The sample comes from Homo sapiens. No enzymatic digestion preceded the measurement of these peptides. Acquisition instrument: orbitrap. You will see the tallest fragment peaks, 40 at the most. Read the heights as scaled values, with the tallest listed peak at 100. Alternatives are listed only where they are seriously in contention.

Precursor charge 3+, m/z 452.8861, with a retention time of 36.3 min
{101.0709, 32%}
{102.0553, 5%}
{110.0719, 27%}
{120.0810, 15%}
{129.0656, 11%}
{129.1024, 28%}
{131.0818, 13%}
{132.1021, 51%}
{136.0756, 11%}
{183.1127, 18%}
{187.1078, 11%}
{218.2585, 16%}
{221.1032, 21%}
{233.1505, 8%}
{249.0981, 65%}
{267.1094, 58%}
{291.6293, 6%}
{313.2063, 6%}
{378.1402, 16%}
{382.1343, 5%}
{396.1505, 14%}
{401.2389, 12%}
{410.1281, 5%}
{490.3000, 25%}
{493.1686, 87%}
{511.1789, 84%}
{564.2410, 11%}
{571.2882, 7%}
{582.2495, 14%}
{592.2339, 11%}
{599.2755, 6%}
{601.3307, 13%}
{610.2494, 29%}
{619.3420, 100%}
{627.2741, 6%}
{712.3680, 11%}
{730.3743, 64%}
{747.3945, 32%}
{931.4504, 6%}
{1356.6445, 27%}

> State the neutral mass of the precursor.
Neutral mass: 1355.636 Da; formula: (m/z − 1.00728) × 3.

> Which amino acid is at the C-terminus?
Leucine or isoleucine, written L/I.

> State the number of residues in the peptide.
11 residues.

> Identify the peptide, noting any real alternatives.
* EHEDVQERTTL, almost certain, 99%

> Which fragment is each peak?
101.0709 [imm. Q], 102.0553 [a1+], 110.0719 [imm. H], 132.1021 [y1+], 233.1505 [y2+], 249.0981 [b2-H2O+], 267.1094 [b2+], 378.1402 [b3-H2O+], 382.1343 [internal HED], 396.1505 [b3+], 490.3000 [y4+], 493.1686 [b4-H2O+], 511.1789 [b4+], 582.2495 [a5+], 592.2339 [b5-H2O+], 601.3307 [y5-H2O+], 610.2494 [b5+], 619.3420 [y5+], 730.3743 [y6-NH3+], 747.3945 [y6+], 1356.6445 [precursor+]

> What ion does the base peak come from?
The annotation at m/z 619.3420 is y5+, which stands for the last 5 residues (ERTTL), charge 1+.

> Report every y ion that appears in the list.
y1, y2, y4, y5 and y6.

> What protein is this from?
Colorectal mutant cancer protein (MCC, P23508), residues 66 to 76.